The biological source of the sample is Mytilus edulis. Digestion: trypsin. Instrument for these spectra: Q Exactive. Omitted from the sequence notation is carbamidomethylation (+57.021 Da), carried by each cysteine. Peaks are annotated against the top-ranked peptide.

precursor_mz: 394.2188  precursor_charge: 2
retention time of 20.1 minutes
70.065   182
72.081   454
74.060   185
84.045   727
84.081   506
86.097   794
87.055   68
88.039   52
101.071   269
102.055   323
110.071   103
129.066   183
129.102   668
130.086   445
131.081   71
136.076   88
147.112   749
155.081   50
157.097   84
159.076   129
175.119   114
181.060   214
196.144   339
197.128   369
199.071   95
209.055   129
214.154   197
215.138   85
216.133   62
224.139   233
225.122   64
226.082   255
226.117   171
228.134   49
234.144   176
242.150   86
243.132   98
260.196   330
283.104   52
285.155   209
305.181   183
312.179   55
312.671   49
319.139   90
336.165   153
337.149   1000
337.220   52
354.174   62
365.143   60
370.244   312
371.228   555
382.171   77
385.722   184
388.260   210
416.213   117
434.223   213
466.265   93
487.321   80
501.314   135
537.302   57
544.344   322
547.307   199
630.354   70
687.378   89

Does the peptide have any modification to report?
Negative.

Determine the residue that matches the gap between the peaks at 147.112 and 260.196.
The observed gap, 113.084, agrees with the residue mass of leucine or isoleucine (L/I), 113.084.

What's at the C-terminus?
Lysine, written K.

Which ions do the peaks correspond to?
147.11 (y1) | 260.20 (y2) | 487.32 (y4) | 544.34 (y5) | 129.10 (y1-H2O) | 130.09 (y1-NH3) | 370.24 (y3-H2O) | 371.23 (y3-NH3) | 226.08 (b2-H2O) | 283.10 (b3-H2O) | 382.17 (b4-H2O) | 102.06 (a1) | 285.16 (int(GVQ)) | 72.08 (immonium V) | 84.05 (immonium E-H2O) | 84.08 (immonium K-NH3) | 86.10 (immonium L/I) | 87.06 (immonium N) | 101.07 (immonium Q)

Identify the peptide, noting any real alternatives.
ENGVQLK
Match confidence: almost certain, 99%

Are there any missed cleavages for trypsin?
No site was missed.

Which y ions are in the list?
y1, y2, y4 and y5.

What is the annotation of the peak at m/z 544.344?
It is y5 at m/z 544.344: the last 5 residues (GVQLK), charge 1+.